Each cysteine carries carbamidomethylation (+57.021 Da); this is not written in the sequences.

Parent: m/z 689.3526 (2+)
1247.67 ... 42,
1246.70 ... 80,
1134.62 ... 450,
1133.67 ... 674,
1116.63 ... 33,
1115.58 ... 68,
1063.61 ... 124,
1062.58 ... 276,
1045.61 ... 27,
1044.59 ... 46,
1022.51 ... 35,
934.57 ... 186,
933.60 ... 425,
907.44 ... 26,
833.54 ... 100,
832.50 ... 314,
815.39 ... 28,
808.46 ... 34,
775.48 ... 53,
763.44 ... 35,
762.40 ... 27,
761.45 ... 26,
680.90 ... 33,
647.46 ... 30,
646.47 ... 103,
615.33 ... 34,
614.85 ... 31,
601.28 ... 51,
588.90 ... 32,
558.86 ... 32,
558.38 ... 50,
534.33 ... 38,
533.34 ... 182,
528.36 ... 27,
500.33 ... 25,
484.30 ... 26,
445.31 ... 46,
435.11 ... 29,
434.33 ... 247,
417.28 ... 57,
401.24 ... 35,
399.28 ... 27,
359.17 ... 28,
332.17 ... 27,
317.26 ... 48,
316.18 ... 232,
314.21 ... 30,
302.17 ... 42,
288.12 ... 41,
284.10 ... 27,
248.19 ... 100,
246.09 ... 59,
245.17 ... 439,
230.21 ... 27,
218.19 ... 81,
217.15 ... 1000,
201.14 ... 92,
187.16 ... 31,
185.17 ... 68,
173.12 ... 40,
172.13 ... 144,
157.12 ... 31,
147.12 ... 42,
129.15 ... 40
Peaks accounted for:
y1 +K 147.12
y2 +T 248.19
y4 +GE 434.33
y5 +V 533.34
y6 +I 646.47
y7 +E 775.48
y8 +G 832.50
y9 +T 933.60
y10 +E 1062.58
y11 +A 1133.67
y12 +L 1246.70
b2 +ML 245.17
b3 +A 316.18
b4 +E 445.31
y1-H2O 129.15
y2-H2O 230.21
y3-H2O 359.17
y8-NH3 815.39
y10-H2O 1044.59
y11-H2O 1115.58
b5-H2O 528.36
a2 217.15
y5 iso1 534.33
y6 iso1 647.46
y8 iso1 833.54
y9 iso1 934.57
y10 iso1 1063.61
y11 iso1 1134.62
y12 iso1 1247.67
Likeliest peptide: MLAETGEIVGETK - very high, 99%
Modifications: none
Monoisotopic mass: 1376.6857 Da
Cleavages seen: 11 of 12
Source protein: Alkyl hydroperoxide reductase/ Thiol specific antioxidant/ Mal allergen (Nmar_1252, A9A1G9)
Protein's organism: Nitrosopumilus maritimus
Precursor neutral mass: 1376.691 Da

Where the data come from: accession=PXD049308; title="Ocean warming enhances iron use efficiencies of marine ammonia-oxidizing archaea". Organism: Nitrosopumilus maritimus SCM1. The sample: strain: SCM1; material: whole cells; medium: trace metal clean medium with 1 mM ammonia. Digest: trypsin. Data acquired on Orbitrap Fusion. The fragment scans are low resolution (about ±0.5 m/z).